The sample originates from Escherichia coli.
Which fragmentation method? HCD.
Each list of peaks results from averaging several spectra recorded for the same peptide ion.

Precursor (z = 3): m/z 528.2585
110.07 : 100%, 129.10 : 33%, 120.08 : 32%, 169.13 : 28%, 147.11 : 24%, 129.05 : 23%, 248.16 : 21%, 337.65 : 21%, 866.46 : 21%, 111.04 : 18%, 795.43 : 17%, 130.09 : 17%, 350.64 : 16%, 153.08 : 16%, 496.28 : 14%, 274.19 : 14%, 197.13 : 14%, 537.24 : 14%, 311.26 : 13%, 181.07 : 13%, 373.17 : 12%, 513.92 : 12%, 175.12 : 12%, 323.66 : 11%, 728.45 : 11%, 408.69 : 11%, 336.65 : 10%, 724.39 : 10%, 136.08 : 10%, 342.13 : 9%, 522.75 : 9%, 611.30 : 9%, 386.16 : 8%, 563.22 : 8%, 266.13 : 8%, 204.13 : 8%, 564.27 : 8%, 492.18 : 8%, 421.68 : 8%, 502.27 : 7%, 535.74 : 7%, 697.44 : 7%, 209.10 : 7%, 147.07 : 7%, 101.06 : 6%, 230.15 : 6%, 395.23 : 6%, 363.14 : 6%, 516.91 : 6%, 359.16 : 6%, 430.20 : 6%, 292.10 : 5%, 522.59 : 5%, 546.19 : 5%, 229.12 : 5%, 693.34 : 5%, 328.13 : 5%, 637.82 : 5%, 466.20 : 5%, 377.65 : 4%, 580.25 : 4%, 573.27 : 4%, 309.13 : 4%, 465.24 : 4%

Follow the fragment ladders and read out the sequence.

The precursor sits at m/z 528.2585 with charge 3+, so the neutral mass is 1581.754 Da.

y-ion ladder, read starting at the C-terminus, from H2O plus a proton (19.018):
y1 147.11: +128.09 = K
y2 248.16: +101.05 = T
y3 395.23: +147.07 = F
y4 496.28: +101.05 = T
y5 611.30: +115.02 = D
y6 724.39: +113.09 = L/I
y7 795.43: +71.04 = A
y8 866.46: +71.03 = A
Intact peptide (MH+) less the final y ion: 716.30 = a stretch that the mass alone does not identify

Stepping through the b ions from the N-terminus, beginning from a proton (1.007):
b1 181.07: +180.06 = H with the terminal +43.01
b2 309.13: +128.06 = Q
b(n) 580.25: +271.12 = a gap that fits D + R (order open)

From b 580.25, y 866.46 and the neutral mass: 137.06 = H

Reading, N- to C-terminus: (carb)-HQ<271.12>HAALDTFTK (unresolved stretches are given as masses). Mass does not tell L from I, so L stands for either.

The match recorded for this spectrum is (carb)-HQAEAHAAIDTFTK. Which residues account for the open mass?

271.12 = AEA (calculated 271.117)
The peptide's calculated mass is 1581.754 Da.

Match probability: 0.99
Ion assignments: 110.07 [imm H], 120.08 [imm F], 129.10 [y1-18], 130.09 [y1-17], 147.11 [y1], 153.08 [a1], 181.07 [b1], 209.10 [internal AH], 229.12 [internal ID], 230.15 [y2-18], 248.16 [y2], 292.10 [b2-17], 309.13 [b2], 350.64 [b6-17(2+)], 359.16 [b6(2+)], 363.14 [b3-17], 386.16 [b7-17(2+)], 395.23 [y3], 421.68 [b8-17(2+)], 430.20 [b8(2+)], 492.18 [b4-17], 496.28 [y4], 502.27 [y9(2+)], 522.59 [p-17(3+)], 535.74 [b10-17(2+)], 563.22 [b5-17], 580.25 [b5], 611.30 [y5], 637.82 [y12(2+)], 693.34 [y13-17(2+)], 724.39 [y6], 795.43 [y7], 866.46 [y8]